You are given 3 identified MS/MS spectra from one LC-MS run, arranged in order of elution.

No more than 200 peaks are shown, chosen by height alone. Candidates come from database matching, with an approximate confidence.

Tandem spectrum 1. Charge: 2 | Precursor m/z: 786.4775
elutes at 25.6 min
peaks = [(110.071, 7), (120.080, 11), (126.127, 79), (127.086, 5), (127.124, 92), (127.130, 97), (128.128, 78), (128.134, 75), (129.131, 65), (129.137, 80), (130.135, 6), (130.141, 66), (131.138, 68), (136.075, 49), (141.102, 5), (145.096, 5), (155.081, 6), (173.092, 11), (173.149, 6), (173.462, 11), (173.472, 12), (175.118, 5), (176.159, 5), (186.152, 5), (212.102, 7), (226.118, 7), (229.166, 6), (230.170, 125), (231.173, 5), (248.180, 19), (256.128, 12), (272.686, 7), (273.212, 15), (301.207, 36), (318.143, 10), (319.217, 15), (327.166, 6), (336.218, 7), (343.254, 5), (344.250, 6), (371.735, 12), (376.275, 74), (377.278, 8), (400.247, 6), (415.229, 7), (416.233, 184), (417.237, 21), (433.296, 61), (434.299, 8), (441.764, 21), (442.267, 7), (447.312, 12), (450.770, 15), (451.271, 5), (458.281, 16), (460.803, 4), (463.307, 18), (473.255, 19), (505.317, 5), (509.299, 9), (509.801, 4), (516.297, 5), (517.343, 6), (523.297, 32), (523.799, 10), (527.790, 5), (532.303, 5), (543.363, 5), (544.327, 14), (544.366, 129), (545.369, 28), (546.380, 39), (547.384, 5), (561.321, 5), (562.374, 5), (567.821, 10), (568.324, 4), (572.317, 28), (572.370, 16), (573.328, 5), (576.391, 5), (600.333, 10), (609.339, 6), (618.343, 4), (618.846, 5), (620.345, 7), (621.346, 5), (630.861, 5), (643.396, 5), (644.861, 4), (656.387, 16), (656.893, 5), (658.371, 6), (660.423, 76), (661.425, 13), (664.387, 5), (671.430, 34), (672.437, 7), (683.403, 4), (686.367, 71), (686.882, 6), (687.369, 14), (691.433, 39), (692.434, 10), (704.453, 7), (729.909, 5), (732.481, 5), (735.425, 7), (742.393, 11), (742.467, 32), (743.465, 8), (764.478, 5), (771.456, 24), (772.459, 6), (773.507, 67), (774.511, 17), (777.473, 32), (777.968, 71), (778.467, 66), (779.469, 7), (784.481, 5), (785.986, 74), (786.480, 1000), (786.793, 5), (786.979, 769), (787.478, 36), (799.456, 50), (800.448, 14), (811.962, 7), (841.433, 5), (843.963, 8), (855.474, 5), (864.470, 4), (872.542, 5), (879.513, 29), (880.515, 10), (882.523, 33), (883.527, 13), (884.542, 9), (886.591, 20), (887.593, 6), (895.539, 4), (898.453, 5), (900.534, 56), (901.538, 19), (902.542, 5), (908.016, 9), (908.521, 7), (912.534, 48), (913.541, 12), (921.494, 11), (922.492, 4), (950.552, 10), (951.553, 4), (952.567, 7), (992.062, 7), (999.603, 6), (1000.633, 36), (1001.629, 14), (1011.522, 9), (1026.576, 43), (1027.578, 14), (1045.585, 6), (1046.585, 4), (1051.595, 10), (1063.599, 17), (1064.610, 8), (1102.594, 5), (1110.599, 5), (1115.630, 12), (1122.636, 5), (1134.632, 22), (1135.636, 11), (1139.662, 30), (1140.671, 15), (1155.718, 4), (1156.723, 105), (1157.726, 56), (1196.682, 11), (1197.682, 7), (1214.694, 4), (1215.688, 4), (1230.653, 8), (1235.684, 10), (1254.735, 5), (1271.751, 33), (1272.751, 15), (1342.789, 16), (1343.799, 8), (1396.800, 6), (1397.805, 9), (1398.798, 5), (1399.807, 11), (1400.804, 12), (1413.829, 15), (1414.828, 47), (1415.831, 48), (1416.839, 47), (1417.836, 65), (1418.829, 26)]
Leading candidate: [+229.1629]-ADGVNIINLGK[+229.1629] (firm)
Fragment ions: 376.275 is y1 | 433.296 is y2 | 546.380 is y3 | 660.423 is y4 | 773.507 is y5 | 886.591 is y6 | 1000.633 is y7 | 1156.723 is y9 | 1271.751 is y10 | 301.207 is b1 | 416.233 is b2 | 473.255 is b3 | 572.317 is b4 | 686.367 is b5 | 799.456 is b6 | 912.534 is b7 | 1026.576 is b8 | 1139.662 is b9 | 1196.682 is b10 | 643.396 is y4-NH3 | 1254.735 is y10-NH3 | 1122.636 is b9-NH3 | 273.212 is a1 | 544.327 is a4 | 658.371 is a5 | 771.456 is a6 | 884.542 is a7 | 777.473 is precursor-H2O^2 | 777.968 is precursor-NH3^2 | 786.480 is precursor^2 | 230.170 is whole tag | 126.127 is reporter | 127.124 is reporter | 127.130 is reporter | 128.128 is reporter | 128.134 is reporter | 129.131 is reporter | 129.137 is reporter | 130.135 is reporter | 130.141 is reporter | 131.138 is reporter | 231.173 is whole tag isotope | 377.278 is y1 isotope | 417.237 is b2 isotope | 434.299 is y2 isotope | 547.384 is y3 isotope | 661.425 is y4 isotope | 687.369 is b5 isotope | 772.459 is a6 isotope | 774.511 is y5 isotope | 778.467 is precursor-NH3^2 isotope | 786.979 is precursor^2 isotope | 787.478 is precursor^2 2nd isotope | 887.593 is y6 isotope | 913.541 is b7 isotope | 1001.629 is y7 isotope | 1027.578 is b8 isotope | 1140.671 is b9 isotope | 1157.726 is y9 isotope | 1197.682 is b10 isotope | 1272.751 is y10 isotope

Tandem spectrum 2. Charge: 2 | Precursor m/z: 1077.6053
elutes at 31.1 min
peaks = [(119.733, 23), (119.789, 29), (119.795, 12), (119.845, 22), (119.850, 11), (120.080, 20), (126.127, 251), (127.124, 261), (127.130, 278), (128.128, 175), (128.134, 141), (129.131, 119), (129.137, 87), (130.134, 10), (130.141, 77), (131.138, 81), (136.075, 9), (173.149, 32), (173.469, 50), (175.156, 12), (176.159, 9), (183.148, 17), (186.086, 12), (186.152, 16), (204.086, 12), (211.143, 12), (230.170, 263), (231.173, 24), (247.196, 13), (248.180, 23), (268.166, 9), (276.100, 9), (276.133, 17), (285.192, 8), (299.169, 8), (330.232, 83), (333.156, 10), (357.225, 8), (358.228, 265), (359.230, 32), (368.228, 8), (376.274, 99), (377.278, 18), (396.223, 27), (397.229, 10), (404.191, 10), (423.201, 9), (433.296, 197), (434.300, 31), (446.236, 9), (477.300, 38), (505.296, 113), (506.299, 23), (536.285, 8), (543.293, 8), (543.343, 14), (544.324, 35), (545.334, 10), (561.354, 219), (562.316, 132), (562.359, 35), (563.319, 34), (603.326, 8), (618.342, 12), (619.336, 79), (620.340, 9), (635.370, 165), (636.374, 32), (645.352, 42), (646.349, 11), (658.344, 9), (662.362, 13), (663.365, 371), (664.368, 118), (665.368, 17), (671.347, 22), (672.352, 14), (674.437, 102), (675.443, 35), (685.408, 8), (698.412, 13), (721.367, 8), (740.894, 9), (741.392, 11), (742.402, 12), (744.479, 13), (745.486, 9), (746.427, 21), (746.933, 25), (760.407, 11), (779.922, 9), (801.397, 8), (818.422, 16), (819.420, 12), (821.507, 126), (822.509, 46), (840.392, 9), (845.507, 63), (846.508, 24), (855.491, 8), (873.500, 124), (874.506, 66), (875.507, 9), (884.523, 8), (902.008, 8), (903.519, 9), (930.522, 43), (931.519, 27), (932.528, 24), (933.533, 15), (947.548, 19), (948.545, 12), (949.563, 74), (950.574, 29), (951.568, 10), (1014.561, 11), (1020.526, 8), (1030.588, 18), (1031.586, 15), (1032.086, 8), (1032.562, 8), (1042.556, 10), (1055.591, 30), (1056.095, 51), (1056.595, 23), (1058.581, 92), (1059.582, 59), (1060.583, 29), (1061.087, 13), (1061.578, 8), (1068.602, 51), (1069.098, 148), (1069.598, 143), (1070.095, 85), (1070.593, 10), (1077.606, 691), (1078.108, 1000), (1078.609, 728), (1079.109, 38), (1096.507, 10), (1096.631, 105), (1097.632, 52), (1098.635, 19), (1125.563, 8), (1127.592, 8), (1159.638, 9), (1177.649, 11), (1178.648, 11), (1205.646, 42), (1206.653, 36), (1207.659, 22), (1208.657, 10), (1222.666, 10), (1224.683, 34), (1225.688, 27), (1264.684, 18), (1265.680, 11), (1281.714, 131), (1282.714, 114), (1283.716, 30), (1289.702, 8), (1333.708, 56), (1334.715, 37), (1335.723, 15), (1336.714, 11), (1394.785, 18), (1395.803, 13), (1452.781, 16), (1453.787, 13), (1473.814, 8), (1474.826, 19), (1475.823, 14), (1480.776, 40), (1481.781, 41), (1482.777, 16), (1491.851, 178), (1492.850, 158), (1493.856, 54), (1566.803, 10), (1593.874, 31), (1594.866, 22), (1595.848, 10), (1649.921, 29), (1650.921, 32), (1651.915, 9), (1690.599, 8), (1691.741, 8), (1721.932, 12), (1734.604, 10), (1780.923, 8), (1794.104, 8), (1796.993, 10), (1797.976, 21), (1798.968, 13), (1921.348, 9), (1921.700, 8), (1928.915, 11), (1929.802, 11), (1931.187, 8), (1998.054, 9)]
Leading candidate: [+229.1629]-QFGTPIGQFQFIQGK[+229.1629] (firm)
Fragment ions: 376.274 is y1 | 433.296 is y2 | 561.354 is y3 | 674.437 is y4 | 821.507 is y5 | 949.563 is y6 | 1096.631 is y7 | 1224.683 is y8 | 1281.714 is y9 | 1394.785 is y10 | 1491.851 is y11 | 746.427 is y11^2 | 1649.921 is y13 | 1796.993 is y14 | 358.228 is b1 | 505.296 is b2 | 562.316 is b3 | 663.365 is b4 | 873.500 is b6 | 930.522 is b7 | 1058.581 is b8 | 1205.646 is b9 | 1333.708 is b10 | 1480.776 is b11 | 543.343 is y3-H2O | 544.324 is y3-NH3 | 1264.684 is y9-NH3 | 1474.826 is y11-NH3 | 645.352 is b4-H2O | 742.402 is b5-H2O | 855.491 is b6-H2O | 330.232 is a1 | 477.300 is a2 | 635.370 is a4 | 845.507 is a6 | 1030.588 is a8 | 1177.649 is a9 | 1452.781 is a11 | 1068.602 is precursor-H2O^2 | 1069.098 is precursor-NH3^2 | 1077.606 is precursor^2 | 183.148 is internal PI-CO | 186.086 is internal GQ | 211.143 is internal PI | 268.166 is internal PIG | 276.133 is internal QF | 299.169 is internal IGQ | 333.156 is internal GQF | 396.223 is internal PIGQ | 404.191 is internal QFQ | 423.201 is internal FQF | 446.236 is internal IGQF | 536.285 is internal FQFI | 543.293 is internal PIGQF | 671.347 is internal PIGQFQ | 120.080 is immonium F | 230.170 is whole tag | 126.127 is reporter | 127.124 is reporter | 127.130 is reporter | 128.128 is reporter | 128.134 is reporter | 129.131 is reporter | 129.137 is reporter | 130.134 is reporter | 130.141 is reporter | 131.138 is reporter | 231.173 is whole tag isotope | 359.230 is b1 isotope | 377.278 is y1 isotope | 397.229 is internal PIGQ isotope | 434.300 is y2 isotope | 506.299 is b2 isotope | 562.359 is y3 isotope | 563.319 is b3 isotope | 636.374 is a4 isotope | 664.368 is b4 isotope | 665.368 is b4 2nd isotope | 672.352 is internal PIGQFQ isotope | 675.443 is y4 isotope | 746.933 is y11^2 isotope | 822.509 is y5 isotope | 846.508 is a6 isotope | 874.506 is b6 isotope | 875.507 is b6 2nd isotope | 931.519 is b7 isotope | 932.528 is b7 2nd isotope | 933.533 is b7 3rd isotope | 950.574 is y6 isotope | 1031.586 is a8 isotope | 1059.582 is b8 isotope | 1060.583 is b8 2nd isotope | 1061.578 is b8 3rd isotope | 1069.598 is precursor-NH3^2 isotope | 1070.095 is precursor-NH3^2 2nd isotope | 1070.593 is precursor-NH3^2 3rd isotope | 1078.108 is precursor^2 isotope | 1078.609 is precursor^2 2nd isotope | 1079.109 is precursor^2 3rd isotope | 1097.632 is y7 isotope | 1098.635 is y7 2nd isotope | 1178.648 is a9 isotope | 1206.653 is b9 isotope | 1207.659 is b9 2nd isotope | 1208.657 is b9 3rd isotope | 1225.688 is y8 isotope | 1265.680 is y9-NH3 isotope | 1282.714 is y9 isotope | 1283.716 is y9 2nd isotope | 1334.715 is b10 isotope | 1335.723 is b10 2nd isotope | 1453.787 is a11 isotope | 1475.823 is y11-NH3 isotope | 1481.781 is b11 isotope | 1482.777 is b11 2nd isotope | 1492.850 is y11 isotope | 1493.856 is y11 2nd isotope | 1650.921 is y13 isotope | 1651.915 is y13 2nd isotope

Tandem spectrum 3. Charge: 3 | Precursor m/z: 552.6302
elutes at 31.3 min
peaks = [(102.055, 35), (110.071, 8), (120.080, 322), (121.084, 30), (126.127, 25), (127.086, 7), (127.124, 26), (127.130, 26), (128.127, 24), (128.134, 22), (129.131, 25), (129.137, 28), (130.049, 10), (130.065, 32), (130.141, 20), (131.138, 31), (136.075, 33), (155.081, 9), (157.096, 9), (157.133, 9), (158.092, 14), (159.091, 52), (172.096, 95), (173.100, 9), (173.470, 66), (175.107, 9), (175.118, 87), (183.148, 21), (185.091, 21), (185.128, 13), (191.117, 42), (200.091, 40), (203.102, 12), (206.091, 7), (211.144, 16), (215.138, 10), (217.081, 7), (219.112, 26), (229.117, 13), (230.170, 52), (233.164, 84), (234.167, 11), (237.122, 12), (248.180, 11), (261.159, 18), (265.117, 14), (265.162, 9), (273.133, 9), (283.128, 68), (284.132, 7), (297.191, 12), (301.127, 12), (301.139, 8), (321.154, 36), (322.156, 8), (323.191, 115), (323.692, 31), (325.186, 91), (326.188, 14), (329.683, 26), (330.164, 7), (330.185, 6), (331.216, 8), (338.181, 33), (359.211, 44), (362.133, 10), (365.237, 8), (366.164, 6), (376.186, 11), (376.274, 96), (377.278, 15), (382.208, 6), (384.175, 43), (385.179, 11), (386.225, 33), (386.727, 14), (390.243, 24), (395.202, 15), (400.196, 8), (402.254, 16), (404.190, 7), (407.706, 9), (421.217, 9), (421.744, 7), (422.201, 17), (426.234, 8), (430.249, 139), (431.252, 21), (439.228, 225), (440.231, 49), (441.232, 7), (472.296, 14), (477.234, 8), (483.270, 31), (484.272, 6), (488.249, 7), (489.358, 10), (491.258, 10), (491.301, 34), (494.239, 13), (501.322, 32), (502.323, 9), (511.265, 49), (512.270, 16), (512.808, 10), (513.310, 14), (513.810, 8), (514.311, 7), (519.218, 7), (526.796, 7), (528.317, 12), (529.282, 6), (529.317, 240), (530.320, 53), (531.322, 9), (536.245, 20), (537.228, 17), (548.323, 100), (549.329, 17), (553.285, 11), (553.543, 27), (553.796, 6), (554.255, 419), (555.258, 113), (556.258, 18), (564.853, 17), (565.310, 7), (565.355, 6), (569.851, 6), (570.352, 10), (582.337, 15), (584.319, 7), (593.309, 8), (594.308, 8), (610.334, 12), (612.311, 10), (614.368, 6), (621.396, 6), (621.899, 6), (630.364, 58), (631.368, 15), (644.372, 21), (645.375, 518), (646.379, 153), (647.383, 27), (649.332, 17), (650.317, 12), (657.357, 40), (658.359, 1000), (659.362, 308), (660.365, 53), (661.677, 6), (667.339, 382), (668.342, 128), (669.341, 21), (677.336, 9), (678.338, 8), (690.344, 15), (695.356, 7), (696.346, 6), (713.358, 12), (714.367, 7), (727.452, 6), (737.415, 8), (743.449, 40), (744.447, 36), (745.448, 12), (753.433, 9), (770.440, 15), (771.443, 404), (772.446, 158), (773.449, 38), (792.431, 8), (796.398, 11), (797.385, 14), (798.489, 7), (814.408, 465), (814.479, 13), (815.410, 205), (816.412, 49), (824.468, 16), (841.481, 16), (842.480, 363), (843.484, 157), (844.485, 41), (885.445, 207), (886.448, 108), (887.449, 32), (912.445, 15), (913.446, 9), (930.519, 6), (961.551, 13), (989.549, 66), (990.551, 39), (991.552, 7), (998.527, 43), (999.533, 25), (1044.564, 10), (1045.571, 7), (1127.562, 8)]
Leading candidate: [+229.1629]-EAVELAFIDTYR (firm)
Fragment ions: 175.118 is y1 | 338.181 is y2 | 439.228 is y3 | 554.255 is y4 | 667.339 is y5 | 814.408 is y6 | 407.706 is y6^2 | 885.445 is y7 | 998.527 is y8 | 1127.562 is y9 | 359.211 is b1 | 430.249 is b2 | 529.317 is b3 | 658.359 is b4 | 771.443 is b5 | 842.480 is b6 | 989.549 is b7 | 158.092 is y1-NH3 | 321.154 is y2-NH3 | 421.217 is y3-H2O | 422.201 is y3-NH3 | 536.245 is y4-H2O | 537.228 is y4-NH3 | 650.317 is y5-NH3 | 796.398 is y6-H2O | 797.385 is y6-NH3 | 491.258 is y8-NH3^2 | 753.433 is b5-H2O | 824.468 is b6-H2O | 331.216 is a1 | 402.254 is a2 | 501.322 is a3 | 630.364 is a4 | 743.449 is a5 | 814.479 is a6 | 961.551 is a7 | 157.133 is internal LA-CO | 185.128 is internal LA | 191.117 is internal AF-CO | 217.081 is internal DT | 219.112 is internal AF | 229.117 is internal VE | 233.164 is internal FI-CO | 237.122 is internal TY-CO | 261.159 is internal FI | 265.117 is internal TY | 330.164 is internal IDT | 376.186 is internal FID | 477.234 is internal FIDT | 102.055 is immonium E | 120.080 is immonium F | 136.075 is immonium Y | 230.170 is whole tag | 126.127 is reporter | 127.124 is reporter | 127.130 is reporter | 128.127 is reporter | 128.134 is reporter | 129.131 is reporter | 129.137 is reporter | 130.141 is reporter | 131.138 is reporter | 121.084 is immonium F isotope | 234.167 is internal FI-CO isotope | 322.156 is y2-NH3 isotope | 431.252 is b2 isotope | 440.231 is y3 isotope | 441.232 is y3 2nd isotope | 502.323 is a3 isotope | 530.320 is b3 isotope | 531.322 is b3 2nd isotope | 555.258 is y4 isotope | 556.258 is y4 2nd isotope | 631.368 is a4 isotope | 659.362 is b4 isotope | 660.365 is b4 2nd isotope | 668.342 is y5 isotope | 669.341 is y5 2nd isotope | 744.447 is a5 isotope | 745.448 is a5 2nd isotope | 772.446 is b5 isotope | 773.449 is b5 2nd isotope | 815.410 is y6 isotope | 816.412 is y6 2nd isotope | 843.484 is b6 isotope | 844.485 is b6 2nd isotope | 886.448 is y7 isotope | 887.449 is y7 2nd isotope | 990.551 is b7 isotope | 991.552 is b7 2nd isotope | 999.533 is y8 isotope

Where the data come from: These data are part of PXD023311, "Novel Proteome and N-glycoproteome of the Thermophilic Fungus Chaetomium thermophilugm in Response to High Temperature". Taxon: Thermochaetoides thermophila. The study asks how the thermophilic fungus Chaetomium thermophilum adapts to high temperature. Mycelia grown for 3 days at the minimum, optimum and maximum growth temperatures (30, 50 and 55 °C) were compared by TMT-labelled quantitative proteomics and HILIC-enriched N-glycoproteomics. The sample: strain: CGMCC 3.17990; material: mycelium; medium: CCM medium; time: 3 days growth; temperature: 30, 50 and 55 °C mixed in one TMT set; fraction: 13. Peptides were produced with trypsin as the protease. The instrument in this experiment was Q Exactive Plus; ions were fragmented by HCD.